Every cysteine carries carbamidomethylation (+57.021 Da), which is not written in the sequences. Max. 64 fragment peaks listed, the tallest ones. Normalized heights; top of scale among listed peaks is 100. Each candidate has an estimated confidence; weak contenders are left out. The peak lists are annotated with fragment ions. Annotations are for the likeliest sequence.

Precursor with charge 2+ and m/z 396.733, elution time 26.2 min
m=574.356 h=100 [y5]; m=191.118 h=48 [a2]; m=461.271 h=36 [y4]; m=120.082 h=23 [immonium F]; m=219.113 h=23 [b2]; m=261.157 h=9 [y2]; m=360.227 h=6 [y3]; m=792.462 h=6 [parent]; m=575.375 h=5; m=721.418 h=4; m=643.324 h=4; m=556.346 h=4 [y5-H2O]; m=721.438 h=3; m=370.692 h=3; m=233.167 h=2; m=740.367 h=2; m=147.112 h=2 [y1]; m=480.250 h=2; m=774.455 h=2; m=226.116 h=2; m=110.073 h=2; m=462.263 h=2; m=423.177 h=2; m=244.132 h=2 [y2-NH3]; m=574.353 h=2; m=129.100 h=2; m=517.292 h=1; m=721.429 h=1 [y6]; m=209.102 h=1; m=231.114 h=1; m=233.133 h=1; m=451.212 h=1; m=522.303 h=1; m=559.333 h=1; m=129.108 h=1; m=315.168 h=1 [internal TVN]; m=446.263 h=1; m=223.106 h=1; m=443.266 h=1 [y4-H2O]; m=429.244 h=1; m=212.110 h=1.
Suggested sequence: AFITVNK, probability 99%
Modified residues: none; Elemental formula: C37H61N9O10; Observed mass: 791.451 Da

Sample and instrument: For digestion, trypsin was used. Instrument: Orbitrap Fusion.